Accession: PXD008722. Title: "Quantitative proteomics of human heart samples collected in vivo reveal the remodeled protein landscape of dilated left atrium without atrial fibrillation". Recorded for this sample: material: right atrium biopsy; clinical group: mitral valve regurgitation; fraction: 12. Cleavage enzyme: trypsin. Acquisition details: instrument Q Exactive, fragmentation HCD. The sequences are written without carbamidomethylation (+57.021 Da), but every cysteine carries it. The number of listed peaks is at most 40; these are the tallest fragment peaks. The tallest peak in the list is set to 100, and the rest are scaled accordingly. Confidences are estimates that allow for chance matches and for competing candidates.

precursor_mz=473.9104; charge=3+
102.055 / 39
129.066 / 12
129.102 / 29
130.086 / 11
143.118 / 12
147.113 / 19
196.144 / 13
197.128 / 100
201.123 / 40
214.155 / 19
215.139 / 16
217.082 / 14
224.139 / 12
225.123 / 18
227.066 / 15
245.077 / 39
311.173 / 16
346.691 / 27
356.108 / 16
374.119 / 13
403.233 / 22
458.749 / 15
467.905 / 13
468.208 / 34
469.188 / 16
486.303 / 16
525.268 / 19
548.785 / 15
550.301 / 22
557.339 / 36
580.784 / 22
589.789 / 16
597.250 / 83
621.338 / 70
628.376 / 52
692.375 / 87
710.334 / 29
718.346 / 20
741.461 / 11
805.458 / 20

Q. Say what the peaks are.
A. y1 (147.11), y4 (550.30), y5 (621.34), y5(2+) (311.17), y6 (692.38), y6(2+) (346.69), y7 (805.46), y7(2+) (403.23), y9(2+) (525.27), y10(2+) (589.79), y1-18 (129.10), y1-17 (130.09), y4-64 (486.30), y5-64 (557.34), y6-64 (628.38), y7-64 (741.46), y8-18(2+) (458.75), y10-18(2+) (580.78), b2-18 (224.14), b2-17 (225.12), b4-18 (468.21), b4-17 (469.19), b5-18 (597.25), b6-18 (710.33), a2 (214.16), parent-18(3+) (467.91), int(ED-28) (217.08), int(ED-18) (227.07), int(ED) (245.08), int(EDE-18) (356.11), int(EDE) (374.12), E immonium (102.06)

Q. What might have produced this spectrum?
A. QLEDELAAM[Oxidation]QKK
Assignment confidence: firm

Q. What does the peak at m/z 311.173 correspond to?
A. The peak at m/z 311.173 belongs to y5(2+), i.e. the last 5 residues (AMQKK), charge 2+.

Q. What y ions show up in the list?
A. y1, y4, y5, y6, y7, y9 and y10.

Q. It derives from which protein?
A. Tropomyosin alpha-3 chain (TPM3, P06753), residues 39 to 50.

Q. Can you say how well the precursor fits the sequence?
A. Calc. m/z 473.9098, error +1.3 ppm.